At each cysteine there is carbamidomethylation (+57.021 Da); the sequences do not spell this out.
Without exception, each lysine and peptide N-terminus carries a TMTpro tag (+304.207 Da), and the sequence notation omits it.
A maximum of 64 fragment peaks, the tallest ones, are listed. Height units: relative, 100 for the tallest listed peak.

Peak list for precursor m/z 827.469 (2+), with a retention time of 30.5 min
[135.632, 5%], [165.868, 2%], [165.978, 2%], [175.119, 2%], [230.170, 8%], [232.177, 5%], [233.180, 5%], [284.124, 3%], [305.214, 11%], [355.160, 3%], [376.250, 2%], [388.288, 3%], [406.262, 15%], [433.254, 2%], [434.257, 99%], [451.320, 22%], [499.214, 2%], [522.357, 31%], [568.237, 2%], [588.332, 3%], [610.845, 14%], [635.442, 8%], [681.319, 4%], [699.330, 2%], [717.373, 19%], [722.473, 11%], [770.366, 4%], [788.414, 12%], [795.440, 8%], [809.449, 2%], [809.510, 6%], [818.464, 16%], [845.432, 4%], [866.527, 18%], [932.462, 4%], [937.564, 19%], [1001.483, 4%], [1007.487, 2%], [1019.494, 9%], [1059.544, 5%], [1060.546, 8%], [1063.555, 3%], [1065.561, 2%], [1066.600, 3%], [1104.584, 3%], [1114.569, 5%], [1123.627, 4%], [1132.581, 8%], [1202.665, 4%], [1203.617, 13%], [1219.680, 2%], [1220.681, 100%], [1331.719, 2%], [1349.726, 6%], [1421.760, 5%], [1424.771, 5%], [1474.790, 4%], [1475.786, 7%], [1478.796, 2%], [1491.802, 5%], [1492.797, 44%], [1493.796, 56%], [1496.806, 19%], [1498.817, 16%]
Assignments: 1220.68 [y10] | 434.26 [b1] | 522.36 [y2] | 451.32 [y1] | 937.56 [y7] | 717.37 [b4] | 866.53 [y6] | 818.46 [parent-H2O++] | 406.26 [a1] | 610.85 [y10++] | 1203.62 [b10] | 788.41 [b5] | 722.47 [y4] | 305.21 [intact tag] | 1019.49 [b8] | 635.44 [y3] | 1132.58 [b9] | 809.51 [y5] | 1114.57 [b9-H2O] | 845.43 [b6] | 932.46 [b7] | 1001.48 [b8-H2O] | 1202.67 [y10-H2O] | 1123.63 [y9] | 1066.60 [y8] | 1104.58 [a9] | 355.16 [int(PGEA)] | 284.12 [int(PGE)] | 588.33 [b3] | 499.21 [int(PGEAGS)]
Candidate: EPGEAGSSIAK (very high)
PTMs: only the fixed ones
Elemental formula: C59[13C]14H122N14[15N]4O24
Theoretical neutral mass: 1652.9230 Da
Matched intensity: 65%
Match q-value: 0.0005
Order not shown by the fragments: none

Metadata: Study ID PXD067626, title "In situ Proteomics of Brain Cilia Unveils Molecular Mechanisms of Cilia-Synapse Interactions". Taxonomy: Mus musculus. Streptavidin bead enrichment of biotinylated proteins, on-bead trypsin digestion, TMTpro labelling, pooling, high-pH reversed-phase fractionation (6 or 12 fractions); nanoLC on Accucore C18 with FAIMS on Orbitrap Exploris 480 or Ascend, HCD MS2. Sample details: extract: streptavidin-enriched biotinylated proteins; fraction: fraction 4. Digested with trypsin. How were the ions fragmented? By HCD.